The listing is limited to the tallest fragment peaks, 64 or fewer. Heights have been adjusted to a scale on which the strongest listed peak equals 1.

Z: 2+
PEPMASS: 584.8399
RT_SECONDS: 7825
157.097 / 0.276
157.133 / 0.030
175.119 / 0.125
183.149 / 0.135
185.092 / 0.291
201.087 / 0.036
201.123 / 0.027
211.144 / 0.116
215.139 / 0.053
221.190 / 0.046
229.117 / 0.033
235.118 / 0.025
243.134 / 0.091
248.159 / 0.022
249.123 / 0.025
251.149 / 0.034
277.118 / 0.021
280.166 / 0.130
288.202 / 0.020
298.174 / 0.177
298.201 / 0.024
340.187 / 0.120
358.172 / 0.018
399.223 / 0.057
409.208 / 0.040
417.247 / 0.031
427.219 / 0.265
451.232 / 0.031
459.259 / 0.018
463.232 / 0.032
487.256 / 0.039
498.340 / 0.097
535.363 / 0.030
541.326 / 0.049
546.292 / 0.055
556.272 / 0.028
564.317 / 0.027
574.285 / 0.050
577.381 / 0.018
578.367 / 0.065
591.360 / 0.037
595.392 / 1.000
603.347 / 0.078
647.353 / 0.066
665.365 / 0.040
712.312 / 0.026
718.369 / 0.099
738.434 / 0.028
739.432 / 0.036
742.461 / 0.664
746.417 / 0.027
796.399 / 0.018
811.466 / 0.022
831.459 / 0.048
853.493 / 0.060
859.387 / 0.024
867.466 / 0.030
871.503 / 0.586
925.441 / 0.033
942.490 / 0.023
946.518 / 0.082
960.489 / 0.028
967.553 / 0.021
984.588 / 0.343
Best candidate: SPLEFPPLIR [firm]
PTMs: none; Calculated mass: 1167.6652 Da; Error: +0.0 ppm; Share of listed intensity explained: 81%; Cleavages seen: 8 of 9; Source protein: CRISPR-associated protein Cmr3 (aq_386, O66707); Protein positions: 79-88; Precursor neutral mass: 1167.665 Da; Specificity: one end was not made by the enzyme; Residues whose order the peaks leave open: P7-L8
Assigned peaks: 595.392: y5, 742.461: y6, 871.503: y7, 984.588: y8, 185.092: b2, 157.097: a2, 427.219: b4, 298.174: b3, 183.149: int PL-CO, 280.166: b3-H2O, 175.119: y1, 340.187: int PLE, 211.144: int PL, 498.340: y4, 243.134: int LE, 578.367: y5-NH3, 853.493: y7-H2O, 399.223: a4, 546.292: a5, 215.139: int LE-CO, 574.285: b5, 541.326: y9++, 409.208: b4-H2O, 487.256: int PLEF, 556.272: b5-H2O, 249.123: int EF-CO, 298.201: y5++, 967.553: y8-NH3, 277.118: int EF, 288.202: y2

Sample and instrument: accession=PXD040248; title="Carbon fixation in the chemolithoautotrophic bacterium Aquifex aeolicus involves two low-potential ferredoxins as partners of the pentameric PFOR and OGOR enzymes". Species sampled: Aquifex aeolicus. Shotgun proteomic profiling of the chemolithoautotrophic hyperthermophile Aquifex aeolicus grown on hydrogen, thiosulfate and CO2, to check which carbon fixation enzymes (reverse TCA cycle, putative Wood-Ljungdahl-like pathway) are produced. These two runs are duplicate total-protein extracts prepared with the S-Trap method; there is no experimental contrast. Recorded for this sample: strain: VF5; material: cells; medium: SME mineral medium with thiosulfate under H2/CO2; time: late exponential phase; extract: total protein extract (5% SDS), S-Trap digestion. Proteins were cut into peptides with trypsin. Instrument: Q Exactive; fragmentation: HCD.